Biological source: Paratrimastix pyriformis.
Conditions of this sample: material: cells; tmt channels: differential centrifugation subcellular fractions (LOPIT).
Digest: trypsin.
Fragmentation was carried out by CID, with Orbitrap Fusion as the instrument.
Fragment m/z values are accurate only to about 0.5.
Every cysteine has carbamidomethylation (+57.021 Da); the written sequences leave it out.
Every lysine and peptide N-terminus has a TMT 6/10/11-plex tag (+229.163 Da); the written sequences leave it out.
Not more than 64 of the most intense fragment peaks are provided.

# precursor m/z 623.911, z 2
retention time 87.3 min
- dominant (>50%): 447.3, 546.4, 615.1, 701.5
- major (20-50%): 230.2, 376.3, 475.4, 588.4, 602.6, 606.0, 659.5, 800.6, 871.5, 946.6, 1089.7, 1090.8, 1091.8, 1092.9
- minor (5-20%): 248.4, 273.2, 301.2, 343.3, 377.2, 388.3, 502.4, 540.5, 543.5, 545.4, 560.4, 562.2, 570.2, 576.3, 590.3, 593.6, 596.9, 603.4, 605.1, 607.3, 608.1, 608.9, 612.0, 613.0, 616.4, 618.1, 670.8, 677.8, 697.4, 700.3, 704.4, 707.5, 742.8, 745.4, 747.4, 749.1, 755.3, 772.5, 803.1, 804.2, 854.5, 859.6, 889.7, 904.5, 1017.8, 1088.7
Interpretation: ASSLLVAK
Reliability: high, 99%
Mods: only the fixed ones; Formula: C51[13C]8H105N11[15N]2O15; Intensity explained: 52%; Cleavages seen: 7 of 7; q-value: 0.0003; Protein match: Threonine synthase (PAPYR_2661, A0ABQ8UNS8); Position in protein: 116-123; Species: Paratrimastix pyriformis; Neutral mass: 1245.807 Da; Stretches of unproven order: none
Labelled peaks: {"376.3": "y1 +K", "546.4": "y3 +VA", "659.5": "y4 +L", "772.5": "y5 +L", "859.6": "y6 +S", "946.6": "y7 +S", "301.2": "b1 +A", "388.3": "b2 +S", "475.4": "b3 +S", "588.4": "b4 +L", "701.5": "b5 +L", "800.6": "b6 +V", "871.5": "b7 +A", "273.2": "a1", "560.4": "a4", "447.3": "y2 or a3", "615.1": "precursor-H2O²⁺", "377.2": "y1 13C"}